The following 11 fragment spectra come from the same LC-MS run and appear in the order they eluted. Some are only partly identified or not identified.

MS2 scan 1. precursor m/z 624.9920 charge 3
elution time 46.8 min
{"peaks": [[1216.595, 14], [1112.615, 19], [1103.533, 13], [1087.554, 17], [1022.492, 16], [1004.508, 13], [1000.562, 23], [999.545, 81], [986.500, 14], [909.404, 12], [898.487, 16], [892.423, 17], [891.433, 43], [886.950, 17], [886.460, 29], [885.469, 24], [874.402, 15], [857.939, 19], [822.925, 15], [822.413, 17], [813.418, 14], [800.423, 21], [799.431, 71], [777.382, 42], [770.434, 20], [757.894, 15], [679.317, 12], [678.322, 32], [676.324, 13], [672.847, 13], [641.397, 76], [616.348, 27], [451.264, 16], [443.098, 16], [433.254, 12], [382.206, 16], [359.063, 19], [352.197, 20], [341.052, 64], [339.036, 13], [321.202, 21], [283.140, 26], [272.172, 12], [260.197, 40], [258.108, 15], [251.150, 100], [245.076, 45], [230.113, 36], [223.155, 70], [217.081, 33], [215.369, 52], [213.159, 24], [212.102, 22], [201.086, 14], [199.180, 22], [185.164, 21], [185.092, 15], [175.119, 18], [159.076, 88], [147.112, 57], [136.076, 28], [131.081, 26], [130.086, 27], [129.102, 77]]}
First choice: no confident match
Precursor neutral mass: 1871.954 Da

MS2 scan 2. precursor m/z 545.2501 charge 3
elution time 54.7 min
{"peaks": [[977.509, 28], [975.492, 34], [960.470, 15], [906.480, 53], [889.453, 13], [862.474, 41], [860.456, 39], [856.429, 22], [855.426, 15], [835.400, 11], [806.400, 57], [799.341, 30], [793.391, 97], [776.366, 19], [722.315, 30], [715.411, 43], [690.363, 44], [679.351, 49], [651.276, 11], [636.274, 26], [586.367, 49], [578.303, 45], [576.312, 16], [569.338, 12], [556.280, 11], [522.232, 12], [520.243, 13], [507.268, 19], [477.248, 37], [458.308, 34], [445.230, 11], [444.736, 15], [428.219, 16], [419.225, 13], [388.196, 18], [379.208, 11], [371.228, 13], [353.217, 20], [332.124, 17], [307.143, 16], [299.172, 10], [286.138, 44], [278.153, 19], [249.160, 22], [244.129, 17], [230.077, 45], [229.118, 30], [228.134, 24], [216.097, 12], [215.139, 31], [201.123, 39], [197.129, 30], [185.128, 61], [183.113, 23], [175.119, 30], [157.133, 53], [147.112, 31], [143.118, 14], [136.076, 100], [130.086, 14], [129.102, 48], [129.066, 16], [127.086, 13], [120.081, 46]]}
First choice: not identified
Precursor neutral mass: 1632.728 Da

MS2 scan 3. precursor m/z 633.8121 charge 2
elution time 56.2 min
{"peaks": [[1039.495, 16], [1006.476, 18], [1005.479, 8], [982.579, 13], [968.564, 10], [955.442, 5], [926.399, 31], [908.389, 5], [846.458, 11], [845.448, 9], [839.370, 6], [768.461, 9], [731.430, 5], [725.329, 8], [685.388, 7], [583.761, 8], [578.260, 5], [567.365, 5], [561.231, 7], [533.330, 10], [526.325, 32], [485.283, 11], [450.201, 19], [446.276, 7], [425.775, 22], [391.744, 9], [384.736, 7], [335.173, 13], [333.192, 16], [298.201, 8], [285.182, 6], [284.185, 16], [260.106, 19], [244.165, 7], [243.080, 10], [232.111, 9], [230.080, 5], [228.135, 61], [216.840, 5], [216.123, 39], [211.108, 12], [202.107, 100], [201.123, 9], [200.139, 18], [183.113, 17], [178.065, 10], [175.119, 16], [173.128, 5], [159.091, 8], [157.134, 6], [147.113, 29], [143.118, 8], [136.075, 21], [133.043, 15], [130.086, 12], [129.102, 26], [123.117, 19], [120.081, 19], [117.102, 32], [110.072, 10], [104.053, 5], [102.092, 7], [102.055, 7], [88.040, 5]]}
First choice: LNISNFQN[+0.9840]GMK
P(correct): 0.99
Formula: C54H87N15O18S
Calculated mass: 1265.6074 Da
Error: +1.8 ppm
Cleavages seen: 8 of 10
Precursor neutral mass: 1265.610 Da
Peak identities: b2 = 228.135 | y8 = 926.399 | y1 = 147.113 | y1-H2O = 129.102 | y4 = 450.201 | Imm-F = 120.081 | a2 = 200.139 | y9 = 1039.495 | y3 = 335.173 | b2-NH3 = 211.108 | y1-NH3 = 130.086 | y6 = 725.329 | y5-NH3 = 561.231 | y7 = 839.370 | Imm-M = 104.053 | y5 = 578.260 | y8-H2O = 908.389

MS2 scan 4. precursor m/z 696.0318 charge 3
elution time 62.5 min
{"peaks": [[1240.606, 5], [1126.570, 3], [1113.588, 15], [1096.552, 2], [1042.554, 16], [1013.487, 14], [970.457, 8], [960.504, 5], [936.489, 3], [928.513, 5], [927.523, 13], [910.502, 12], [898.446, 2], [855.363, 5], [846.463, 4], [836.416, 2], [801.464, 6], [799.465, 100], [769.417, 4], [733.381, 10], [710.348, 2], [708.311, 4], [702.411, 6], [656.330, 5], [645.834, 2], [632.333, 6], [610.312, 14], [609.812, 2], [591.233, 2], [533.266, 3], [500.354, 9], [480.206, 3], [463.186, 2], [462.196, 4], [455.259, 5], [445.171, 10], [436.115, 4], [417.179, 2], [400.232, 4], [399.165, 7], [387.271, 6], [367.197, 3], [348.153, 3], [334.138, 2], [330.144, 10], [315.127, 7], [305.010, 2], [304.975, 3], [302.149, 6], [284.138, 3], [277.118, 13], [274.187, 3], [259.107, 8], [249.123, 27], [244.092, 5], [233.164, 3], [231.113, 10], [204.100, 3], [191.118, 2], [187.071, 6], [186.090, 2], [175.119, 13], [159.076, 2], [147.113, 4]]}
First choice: unassigned
Precursor neutral mass: 2085.074 Da

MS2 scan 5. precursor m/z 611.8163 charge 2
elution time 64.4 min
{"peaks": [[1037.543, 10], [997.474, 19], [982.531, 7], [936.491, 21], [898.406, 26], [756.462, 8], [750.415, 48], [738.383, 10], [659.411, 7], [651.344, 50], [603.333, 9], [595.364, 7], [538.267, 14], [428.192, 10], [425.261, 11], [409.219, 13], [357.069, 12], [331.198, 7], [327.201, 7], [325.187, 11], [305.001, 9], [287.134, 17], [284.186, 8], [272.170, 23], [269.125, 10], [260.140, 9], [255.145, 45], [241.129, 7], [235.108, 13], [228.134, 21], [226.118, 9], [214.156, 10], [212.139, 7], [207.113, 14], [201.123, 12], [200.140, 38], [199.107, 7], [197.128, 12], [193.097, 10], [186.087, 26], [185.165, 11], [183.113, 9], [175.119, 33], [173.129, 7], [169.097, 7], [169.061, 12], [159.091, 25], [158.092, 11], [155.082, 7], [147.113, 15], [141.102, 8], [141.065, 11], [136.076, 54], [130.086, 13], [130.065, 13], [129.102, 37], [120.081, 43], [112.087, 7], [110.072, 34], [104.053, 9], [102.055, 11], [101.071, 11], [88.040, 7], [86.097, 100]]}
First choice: ANTWVLE[+14.0157]YGR
P(correct): 0.70
Precursor neutral mass: 1221.618 Da
Peak identities: Imm-L/I = 86.097 | Imm-Y = 136.076 | y5 = 651.344 | y6 = 750.415 | y1 = 175.119 | b2 = 186.087 | Imm-W = 159.091 | y7 = 936.491 | b3 = 287.134 | y4 = 538.267 | b2-NH3 = 169.061 | a2 = 158.092 | b3-H2O = 269.125 | y8 = 1037.543 | Imm-R-NH3 = 112.087

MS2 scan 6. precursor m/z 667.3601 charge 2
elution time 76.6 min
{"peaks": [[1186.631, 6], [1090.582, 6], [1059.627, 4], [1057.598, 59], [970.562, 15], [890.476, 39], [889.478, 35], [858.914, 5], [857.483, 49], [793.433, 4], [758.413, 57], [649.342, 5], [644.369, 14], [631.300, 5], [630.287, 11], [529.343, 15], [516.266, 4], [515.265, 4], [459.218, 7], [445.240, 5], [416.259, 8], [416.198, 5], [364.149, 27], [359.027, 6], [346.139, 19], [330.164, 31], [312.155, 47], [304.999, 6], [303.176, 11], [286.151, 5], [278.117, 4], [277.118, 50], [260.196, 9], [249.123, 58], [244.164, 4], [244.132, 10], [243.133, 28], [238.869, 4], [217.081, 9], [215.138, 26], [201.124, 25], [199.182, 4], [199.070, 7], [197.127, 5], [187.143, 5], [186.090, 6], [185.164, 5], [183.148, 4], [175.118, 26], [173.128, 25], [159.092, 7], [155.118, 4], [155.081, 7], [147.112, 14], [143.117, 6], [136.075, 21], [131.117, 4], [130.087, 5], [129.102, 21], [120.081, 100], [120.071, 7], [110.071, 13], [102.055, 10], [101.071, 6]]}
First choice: no reliable match
Precursor neutral mass: 1332.706 Da

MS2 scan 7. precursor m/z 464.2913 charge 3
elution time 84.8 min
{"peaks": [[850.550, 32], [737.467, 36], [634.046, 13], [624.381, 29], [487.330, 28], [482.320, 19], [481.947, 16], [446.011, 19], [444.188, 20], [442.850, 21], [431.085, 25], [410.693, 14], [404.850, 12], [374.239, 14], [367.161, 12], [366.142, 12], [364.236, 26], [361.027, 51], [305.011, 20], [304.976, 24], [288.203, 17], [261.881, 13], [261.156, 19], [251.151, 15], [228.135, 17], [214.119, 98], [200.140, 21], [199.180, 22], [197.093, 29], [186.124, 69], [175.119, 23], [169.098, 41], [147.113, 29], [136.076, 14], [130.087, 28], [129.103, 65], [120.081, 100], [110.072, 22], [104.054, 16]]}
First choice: VNVNLLIHLLNK with an M+1 precursor
P(correct): 0.98
Formula: C64H112N18O16
Calculated mass: 1388.8504 Da
Cleavages seen: 9 of 11
Precursor neutral mass: 1389.852 Da (M+1 peak)
Peak identities: b2 = 214.119 | a2 = 186.124 | y1-H2O = 129.103 | y6 = 737.467 | y7 = 850.550 | y1 = 147.113 | y5 = 624.381 | b2-NH3 = 197.093 | y4 = 487.330 | y1-NH3 = 130.087 | internal LIH = 364.236 | Imm-H = 110.072 | internal NL-CO = 200.140 | y2 = 261.156 | y8++ = 482.320 | internal NL = 228.135 | internal IH = 251.151 | y3 = 374.239

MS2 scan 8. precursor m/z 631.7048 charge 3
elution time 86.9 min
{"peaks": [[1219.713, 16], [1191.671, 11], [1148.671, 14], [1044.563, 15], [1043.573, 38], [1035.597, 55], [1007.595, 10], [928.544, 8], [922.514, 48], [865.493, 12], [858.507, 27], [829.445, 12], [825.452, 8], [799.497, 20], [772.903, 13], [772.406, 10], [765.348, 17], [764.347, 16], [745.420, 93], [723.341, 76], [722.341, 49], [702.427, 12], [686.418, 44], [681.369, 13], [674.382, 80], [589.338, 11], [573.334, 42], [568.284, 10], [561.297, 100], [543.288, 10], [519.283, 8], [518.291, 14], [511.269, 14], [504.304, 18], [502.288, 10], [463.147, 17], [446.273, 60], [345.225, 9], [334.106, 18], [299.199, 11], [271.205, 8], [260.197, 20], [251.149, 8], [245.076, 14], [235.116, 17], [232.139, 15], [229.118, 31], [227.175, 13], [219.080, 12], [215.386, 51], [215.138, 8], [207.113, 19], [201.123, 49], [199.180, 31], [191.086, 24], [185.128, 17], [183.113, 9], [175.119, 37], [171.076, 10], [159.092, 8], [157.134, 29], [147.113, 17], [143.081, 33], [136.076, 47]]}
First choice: unknown
Precursor neutral mass: 1892.093 Da

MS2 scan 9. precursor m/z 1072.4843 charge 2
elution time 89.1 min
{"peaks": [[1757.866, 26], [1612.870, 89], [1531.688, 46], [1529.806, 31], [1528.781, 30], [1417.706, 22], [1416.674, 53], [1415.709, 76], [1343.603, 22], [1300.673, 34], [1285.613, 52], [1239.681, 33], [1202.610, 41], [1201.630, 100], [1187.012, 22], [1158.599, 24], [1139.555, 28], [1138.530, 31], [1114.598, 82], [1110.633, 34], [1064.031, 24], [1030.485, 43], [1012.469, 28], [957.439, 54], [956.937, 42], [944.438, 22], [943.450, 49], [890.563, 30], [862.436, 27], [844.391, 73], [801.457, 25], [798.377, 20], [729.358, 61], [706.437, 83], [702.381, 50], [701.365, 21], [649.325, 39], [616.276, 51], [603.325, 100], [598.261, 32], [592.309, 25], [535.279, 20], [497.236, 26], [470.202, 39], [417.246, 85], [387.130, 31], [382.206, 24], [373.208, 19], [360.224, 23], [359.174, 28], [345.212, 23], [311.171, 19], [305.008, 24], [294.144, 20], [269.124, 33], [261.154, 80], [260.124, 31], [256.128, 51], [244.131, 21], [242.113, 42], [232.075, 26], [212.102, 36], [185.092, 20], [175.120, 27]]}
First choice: AC[+57.0215]PNGIDMFFENVGGPGFSK
P(correct): 0.90
Formula: C95H138N24O29S2
Calculated mass: 2142.9503 Da
Error: +1.7 ppm
Cleavages seen: 9 of 19
Precursor neutral mass: 2142.954 Da
Peak identities: y18++ 13C = 957.439 | y13 = 1416.674 | y12 = 1285.613 | y14 = 1531.688 | y18++ = 956.937 | y7 = 649.325 | y11 = 1138.530 | y9 = 862.436 | b2 = 232.075 | y6 = 592.309 | y5 = 535.279

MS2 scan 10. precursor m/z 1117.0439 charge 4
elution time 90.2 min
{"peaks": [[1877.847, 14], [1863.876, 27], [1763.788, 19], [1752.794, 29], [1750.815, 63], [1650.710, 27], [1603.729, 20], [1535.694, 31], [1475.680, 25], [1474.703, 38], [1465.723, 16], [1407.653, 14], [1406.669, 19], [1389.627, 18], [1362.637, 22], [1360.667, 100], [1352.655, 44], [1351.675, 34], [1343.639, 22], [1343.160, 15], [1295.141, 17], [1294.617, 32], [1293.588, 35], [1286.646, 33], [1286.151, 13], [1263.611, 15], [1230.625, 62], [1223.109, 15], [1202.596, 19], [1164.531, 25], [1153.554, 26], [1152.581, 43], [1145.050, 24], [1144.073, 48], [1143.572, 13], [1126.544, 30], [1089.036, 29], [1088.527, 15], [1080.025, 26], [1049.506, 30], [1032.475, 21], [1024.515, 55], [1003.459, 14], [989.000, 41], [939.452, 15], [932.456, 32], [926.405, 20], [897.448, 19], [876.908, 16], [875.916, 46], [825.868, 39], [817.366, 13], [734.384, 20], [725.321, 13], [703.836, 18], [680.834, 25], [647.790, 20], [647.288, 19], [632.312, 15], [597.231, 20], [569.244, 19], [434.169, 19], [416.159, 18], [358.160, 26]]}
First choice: no confident match
Precursor neutral mass: 4464.146 Da

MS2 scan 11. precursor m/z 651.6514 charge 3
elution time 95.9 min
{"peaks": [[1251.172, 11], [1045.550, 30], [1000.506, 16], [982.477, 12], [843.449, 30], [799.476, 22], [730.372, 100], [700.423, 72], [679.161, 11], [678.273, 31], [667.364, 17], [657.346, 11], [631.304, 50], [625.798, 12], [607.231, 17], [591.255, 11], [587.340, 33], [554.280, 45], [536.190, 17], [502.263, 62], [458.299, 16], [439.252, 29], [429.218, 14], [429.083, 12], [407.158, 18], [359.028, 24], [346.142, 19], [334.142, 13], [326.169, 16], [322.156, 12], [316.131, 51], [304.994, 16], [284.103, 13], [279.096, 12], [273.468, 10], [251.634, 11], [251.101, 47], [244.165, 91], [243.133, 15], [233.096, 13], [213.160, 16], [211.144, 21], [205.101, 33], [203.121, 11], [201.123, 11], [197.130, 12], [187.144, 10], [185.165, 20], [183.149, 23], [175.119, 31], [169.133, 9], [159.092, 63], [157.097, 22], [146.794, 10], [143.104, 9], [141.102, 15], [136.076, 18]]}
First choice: unassigned
Precursor neutral mass: 1951.932 Da

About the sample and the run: Proteins were digested with trypsin. Instrument: Q Exactive HF-X; fragmentation: HCD.